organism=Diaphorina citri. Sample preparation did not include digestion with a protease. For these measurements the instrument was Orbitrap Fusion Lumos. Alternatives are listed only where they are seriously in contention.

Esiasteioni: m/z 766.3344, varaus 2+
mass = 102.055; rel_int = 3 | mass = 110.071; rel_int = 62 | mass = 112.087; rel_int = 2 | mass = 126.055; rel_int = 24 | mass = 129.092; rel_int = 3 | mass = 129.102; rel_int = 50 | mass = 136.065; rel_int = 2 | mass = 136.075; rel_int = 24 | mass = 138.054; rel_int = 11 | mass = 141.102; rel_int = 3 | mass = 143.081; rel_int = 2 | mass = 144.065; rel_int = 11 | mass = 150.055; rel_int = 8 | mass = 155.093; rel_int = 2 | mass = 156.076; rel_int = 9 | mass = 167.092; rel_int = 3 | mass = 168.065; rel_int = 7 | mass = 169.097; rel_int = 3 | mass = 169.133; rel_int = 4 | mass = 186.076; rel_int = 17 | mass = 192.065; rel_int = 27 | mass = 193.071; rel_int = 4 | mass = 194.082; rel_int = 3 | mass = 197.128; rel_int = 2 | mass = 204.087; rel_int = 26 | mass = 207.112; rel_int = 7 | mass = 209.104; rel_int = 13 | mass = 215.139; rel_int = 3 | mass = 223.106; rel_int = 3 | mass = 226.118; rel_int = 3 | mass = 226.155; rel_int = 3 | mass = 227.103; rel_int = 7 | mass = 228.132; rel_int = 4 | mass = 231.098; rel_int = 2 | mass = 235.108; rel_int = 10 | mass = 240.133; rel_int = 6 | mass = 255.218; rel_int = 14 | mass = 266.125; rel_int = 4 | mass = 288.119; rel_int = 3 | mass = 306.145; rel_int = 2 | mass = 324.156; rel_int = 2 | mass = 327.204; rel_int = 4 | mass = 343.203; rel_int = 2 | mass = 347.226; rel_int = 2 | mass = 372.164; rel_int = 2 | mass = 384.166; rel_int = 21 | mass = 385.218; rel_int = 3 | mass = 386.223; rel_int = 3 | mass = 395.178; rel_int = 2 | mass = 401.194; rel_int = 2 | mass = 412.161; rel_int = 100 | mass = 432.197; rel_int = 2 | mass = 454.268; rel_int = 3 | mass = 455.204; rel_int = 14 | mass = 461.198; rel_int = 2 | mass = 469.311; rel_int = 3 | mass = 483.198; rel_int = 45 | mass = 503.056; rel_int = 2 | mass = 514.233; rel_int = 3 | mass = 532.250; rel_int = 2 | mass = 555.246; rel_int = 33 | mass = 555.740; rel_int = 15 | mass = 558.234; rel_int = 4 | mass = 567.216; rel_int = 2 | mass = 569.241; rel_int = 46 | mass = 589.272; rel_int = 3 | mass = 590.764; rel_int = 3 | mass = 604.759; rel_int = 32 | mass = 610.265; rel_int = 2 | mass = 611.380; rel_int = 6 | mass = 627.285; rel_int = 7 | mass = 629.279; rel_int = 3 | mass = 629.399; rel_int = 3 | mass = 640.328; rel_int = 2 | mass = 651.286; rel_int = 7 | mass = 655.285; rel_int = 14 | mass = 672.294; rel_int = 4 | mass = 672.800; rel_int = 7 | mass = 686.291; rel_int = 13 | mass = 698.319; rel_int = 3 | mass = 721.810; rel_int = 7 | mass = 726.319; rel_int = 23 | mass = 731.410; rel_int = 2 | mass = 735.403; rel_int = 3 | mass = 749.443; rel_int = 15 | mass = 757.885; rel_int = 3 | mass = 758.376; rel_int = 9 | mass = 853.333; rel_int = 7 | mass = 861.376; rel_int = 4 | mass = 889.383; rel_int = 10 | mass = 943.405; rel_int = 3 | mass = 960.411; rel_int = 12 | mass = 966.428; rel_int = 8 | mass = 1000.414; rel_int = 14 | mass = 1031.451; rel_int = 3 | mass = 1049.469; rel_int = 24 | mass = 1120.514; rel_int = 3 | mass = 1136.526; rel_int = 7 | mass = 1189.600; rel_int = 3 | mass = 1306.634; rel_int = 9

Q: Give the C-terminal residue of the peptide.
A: Alanine [A].

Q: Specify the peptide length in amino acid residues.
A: 14 residues in total.

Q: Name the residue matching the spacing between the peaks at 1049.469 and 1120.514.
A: That is a gap of 71.045, so it matches alanine (A) (residue mass 71.037).

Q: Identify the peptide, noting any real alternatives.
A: {"[-17.0265]-QYHAPAYEGHAYAA": 0.99}

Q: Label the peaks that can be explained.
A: imm E at 102.055 | imm H at 110.071 | imm Y at 136.075 | AP-28 internal at 141.102 | y_2-18 at 143.081 | AP internal at 169.097 | AY-28 internal at 207.112 | HA internal at 209.104 | AY internal at 235.108 | APA internal at 240.133 | GHA internal at 266.125 | y_3-18 at 306.145 | y_3 at 324.156 | YHA internal at 372.164 | a_3 at 384.166 | b_3 at 412.161 | a_4 at 455.204 | b_4 at 483.198 | y_5 at 532.250 | b_10^2 at 569.241 | y_6 at 589.272 | b_11^2 at 604.759 | y_12^2 at 629.279 | b_6 at 651.286 | PAYEGH internal at 655.285 | b_12^2 at 686.291 | b_13^2 at 721.810 | b_9 at 1000.414 | y_10-18 at 1031.451 | y_10 at 1049.469 | y_11 at 1120.514

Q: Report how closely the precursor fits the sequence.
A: We calculate m/z 766.3337, so the error is +0.9 ppm.

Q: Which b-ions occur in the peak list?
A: b3, b4, b6, b9, b10, b11, b12 and b13.

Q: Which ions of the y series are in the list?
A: y3, y5, y6, y10, y11 and y12.